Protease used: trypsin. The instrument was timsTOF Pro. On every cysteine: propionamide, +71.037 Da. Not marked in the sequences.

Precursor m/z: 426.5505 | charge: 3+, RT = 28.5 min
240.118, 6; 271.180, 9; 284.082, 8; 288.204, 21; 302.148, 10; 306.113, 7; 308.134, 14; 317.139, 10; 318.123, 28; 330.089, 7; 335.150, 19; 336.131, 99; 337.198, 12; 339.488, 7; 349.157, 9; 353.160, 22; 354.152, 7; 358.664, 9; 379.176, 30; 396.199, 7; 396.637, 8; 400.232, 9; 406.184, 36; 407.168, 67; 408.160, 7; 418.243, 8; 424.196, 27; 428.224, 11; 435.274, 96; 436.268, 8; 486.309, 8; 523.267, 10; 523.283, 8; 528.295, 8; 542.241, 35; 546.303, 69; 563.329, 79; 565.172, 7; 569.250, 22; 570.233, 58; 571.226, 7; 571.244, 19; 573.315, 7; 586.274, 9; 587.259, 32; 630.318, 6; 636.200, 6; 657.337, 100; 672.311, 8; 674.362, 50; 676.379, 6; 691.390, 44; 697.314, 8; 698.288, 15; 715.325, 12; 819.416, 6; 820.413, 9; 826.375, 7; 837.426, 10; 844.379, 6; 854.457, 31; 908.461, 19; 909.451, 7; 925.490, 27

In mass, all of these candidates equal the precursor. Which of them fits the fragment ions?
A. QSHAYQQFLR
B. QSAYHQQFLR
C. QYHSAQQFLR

Option A: QSHAYQQFLR. Counting the matched b and y ions gives 10 for A, 6 for B and 6 for C.

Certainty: 0.99
Explained peaks:
mz,ion
288.204,y2+ +LR
435.274,y3+ +F
563.329,y4+ +Q
691.390,y5+ +Q
854.457,y6+ +Y
925.490,y7+ +A
353.160,b3+ +QSH
424.196,b4+ +A
587.259,b5+ +Y
715.325,b6+ +Q
271.180,y2-NH3+
418.243,y3-NH3+
546.303,y4-NH3+
674.362,y5-NH3+
837.426,y6-NH3+
908.461,y7-NH3+
523.267,y8-NH3++
335.150,b3-H2O+
336.131,b3-NH3+
406.184,b4-H2O+
407.168,b4-NH3+
569.250,b5-H2O+
570.233,b5-NH3+
697.314,b6-H2O+
698.288,b6-NH3+
349.157,b6-H2O++
396.199,a4+